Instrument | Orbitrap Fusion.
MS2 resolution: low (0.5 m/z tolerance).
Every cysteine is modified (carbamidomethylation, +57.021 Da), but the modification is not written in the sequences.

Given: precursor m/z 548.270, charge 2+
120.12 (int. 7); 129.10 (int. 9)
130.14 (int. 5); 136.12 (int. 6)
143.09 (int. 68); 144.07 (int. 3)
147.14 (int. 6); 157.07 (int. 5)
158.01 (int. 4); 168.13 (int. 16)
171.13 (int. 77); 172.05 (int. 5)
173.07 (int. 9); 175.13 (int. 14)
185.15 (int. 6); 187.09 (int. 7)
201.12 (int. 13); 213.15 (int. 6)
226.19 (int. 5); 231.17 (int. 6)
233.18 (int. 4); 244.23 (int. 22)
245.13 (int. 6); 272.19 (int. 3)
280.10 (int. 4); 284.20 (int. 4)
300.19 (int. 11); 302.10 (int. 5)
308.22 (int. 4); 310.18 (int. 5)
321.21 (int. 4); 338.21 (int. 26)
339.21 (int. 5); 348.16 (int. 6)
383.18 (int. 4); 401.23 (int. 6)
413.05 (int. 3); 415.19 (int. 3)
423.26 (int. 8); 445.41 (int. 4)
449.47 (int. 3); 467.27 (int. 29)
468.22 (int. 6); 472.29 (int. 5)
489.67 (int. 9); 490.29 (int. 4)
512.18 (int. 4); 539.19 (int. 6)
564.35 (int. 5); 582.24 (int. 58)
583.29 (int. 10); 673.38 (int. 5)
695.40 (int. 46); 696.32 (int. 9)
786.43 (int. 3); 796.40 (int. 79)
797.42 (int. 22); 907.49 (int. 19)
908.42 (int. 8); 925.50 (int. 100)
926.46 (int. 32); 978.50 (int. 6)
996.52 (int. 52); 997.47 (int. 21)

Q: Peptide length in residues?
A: Length: 9 residues.

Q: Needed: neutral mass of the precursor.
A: That works out to 1094.525 Da: (m/z − 1.00728) × 2.

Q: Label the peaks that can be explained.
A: 925.50 (y7), 796.40 (y6), 171.13 (b2), 143.09 (a2), 996.52 (y8), 695.40 (b7-H3PO4), 926.46 (y7 M+1), 467.27 (b4), 797.42 (y6 M+1), 997.47 (y8 M+1), 907.49 (y7-H2O), 175.13 (y1), 300.19 (b3), 696.32 (b7-H3PO4 M+1), 468.22 (b4 M+1), 978.50 (y8-H2O), 157.07 (y1-H2O), 272.19 (a3)

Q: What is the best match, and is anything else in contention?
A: VAES[Phospho]GLRQR (95%)

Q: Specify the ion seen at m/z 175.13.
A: The ion y1 accounts for m/z 175.13: the last residue (R), charge 1+.

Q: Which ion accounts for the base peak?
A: Ion y7 is the peak at m/z 925.50: the last 7 residues (ESGLRQR), charge 1+.

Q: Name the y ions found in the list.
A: y1, y6, y7 and y8.

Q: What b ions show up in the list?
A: b2, b3 and b4.